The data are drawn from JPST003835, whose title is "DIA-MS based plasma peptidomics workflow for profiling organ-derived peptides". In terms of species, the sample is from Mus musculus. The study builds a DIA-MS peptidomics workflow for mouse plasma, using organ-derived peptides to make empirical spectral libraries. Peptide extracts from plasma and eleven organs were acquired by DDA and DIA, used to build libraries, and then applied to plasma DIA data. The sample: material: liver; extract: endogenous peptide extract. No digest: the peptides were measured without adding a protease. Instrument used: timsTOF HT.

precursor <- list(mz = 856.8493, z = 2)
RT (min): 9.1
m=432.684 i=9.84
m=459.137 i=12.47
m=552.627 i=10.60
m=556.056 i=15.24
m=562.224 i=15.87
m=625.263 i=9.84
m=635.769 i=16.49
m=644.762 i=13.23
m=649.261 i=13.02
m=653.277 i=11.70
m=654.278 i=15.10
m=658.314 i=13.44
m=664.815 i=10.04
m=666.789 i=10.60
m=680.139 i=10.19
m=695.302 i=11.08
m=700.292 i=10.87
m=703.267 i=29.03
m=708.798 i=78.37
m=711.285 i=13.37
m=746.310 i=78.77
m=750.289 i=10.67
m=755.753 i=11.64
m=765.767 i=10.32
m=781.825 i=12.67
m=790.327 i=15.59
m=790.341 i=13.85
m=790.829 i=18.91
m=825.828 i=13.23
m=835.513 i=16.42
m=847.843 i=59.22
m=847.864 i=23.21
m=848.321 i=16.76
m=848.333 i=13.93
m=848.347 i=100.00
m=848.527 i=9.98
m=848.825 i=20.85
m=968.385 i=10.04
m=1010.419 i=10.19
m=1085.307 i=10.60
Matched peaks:
746.310,y6
708.798,b12 2+
847.843,precursor-H2O 2+
703.267,b6
790.829,b13 2+ 13C
562.224,y4
790.327,b13 2+
848.333,precursor-NH3 2+
644.762,b11 2+
649.261,y5
653.277,y11 2+
1010.419,y8
Peptide call: EYDGHTTYPSHQYD
Estimated probability: 0.99
Alternative assignments: none in contention
Modifications: none | Chemical formula: C75H97N19O28 | Calculated mass: 1711.6750 Da | Precursor error: +5.3 ppm | Share of listed intensity explained: 44% | Bonds covered: 8 of 13 | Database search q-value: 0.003 | Species: Mus musculus | Observed mass: 1711.684 Da